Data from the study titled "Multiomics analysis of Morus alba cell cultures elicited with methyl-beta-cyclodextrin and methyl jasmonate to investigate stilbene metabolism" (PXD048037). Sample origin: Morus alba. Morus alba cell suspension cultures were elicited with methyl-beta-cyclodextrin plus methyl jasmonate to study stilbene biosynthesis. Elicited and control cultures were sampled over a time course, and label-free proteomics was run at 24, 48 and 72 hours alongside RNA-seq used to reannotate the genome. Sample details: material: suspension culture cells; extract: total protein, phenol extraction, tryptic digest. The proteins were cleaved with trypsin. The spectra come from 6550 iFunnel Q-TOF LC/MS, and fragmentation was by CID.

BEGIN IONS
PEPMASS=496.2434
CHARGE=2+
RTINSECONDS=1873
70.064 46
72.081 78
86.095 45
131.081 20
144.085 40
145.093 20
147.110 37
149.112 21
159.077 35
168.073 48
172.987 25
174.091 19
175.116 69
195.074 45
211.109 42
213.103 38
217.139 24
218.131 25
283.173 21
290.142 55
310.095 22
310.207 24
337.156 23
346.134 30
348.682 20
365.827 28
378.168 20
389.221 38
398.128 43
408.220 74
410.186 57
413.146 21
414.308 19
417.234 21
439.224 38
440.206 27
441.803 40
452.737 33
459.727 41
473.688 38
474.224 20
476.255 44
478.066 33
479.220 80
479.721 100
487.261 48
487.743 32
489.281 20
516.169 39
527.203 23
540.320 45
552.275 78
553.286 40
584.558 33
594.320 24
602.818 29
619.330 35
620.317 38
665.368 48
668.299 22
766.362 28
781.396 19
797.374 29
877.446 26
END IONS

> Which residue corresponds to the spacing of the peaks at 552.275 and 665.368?
Gap: 113.093 | Match: leucine or isoleucine (L/I) | Residue mass: 113.084

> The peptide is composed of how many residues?
Its length is 8 residues.

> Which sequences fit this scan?
#1 NPDLYVDR: 0.99

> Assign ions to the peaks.
70.06  imm P
72.08  imm V
86.10  imm L/I
175.12  y1
195.07  b2-NH3
290.14  y2
378.17  int YVD
389.22  y3
439.22  y7^2
440.21  b4
552.28  y4
665.37  y5
877.45  y7

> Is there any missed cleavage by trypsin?
Zero.